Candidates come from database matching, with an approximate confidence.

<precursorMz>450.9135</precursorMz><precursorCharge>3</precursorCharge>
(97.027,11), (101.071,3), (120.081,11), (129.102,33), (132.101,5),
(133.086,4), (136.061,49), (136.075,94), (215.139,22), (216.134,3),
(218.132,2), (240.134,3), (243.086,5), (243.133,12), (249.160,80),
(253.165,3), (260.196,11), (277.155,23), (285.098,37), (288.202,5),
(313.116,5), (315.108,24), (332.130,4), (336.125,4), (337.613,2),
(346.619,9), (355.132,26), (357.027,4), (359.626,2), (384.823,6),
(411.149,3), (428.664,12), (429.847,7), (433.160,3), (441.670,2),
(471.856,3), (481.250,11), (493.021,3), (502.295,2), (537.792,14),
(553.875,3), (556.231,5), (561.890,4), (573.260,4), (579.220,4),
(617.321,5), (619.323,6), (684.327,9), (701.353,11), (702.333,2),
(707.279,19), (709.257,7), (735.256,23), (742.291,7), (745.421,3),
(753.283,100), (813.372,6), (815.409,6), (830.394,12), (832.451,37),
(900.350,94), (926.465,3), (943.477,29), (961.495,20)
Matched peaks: imm Y 136.075; a2 249.160; y7 832.451; y8-H2O 943.477; b2 277.155; y8 961.495; y9(2+) 537.792; y8(2+) 481.250; y2 260.196; y10(2+) 619.323; y1 132.101; y5 617.321; imm Q 101.071; y6 745.421; y4 502.295
Top candidate: IYLESKDNQKL [high]
Modified residues: none | Chemical formula: C60H99N15O20 | Matched intensity: 35% | Bond coverage: 9 of 10 | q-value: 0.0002 | Precursor neutral mass: 1349.719 Da

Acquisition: Sample: Homo sapiens. The peptides under study were measured in the absence of a protease digestion step. Instrument used: orbitrap.